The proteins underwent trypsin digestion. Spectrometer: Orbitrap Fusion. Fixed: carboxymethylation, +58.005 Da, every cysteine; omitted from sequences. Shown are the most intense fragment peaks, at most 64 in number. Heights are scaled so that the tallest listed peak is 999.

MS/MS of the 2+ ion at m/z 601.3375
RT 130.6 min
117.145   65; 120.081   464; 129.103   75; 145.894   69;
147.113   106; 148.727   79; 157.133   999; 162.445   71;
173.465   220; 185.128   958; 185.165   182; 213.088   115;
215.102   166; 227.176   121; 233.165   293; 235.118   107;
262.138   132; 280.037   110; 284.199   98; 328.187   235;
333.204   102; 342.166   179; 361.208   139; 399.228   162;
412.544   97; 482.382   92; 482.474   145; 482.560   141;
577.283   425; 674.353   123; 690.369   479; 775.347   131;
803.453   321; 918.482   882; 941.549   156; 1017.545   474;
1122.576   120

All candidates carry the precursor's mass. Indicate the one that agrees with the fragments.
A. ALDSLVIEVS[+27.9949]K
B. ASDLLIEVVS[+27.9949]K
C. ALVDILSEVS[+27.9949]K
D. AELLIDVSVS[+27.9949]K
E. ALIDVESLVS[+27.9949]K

Answer: C, ALVDILSEVS[+27.9949]K.

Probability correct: 90%
Fragment matches: y1 147.11, y2 262.14, y3 361.21, y5 577.28, y6 690.37, y7 803.45, y8 918.48, y9 1017.55, b2 185.13, b3 284.20, b4 399.23, y1-H2O 129.10, a2 157.13, internal VD 215.10, internal IL 227.18, internal LVD 328.19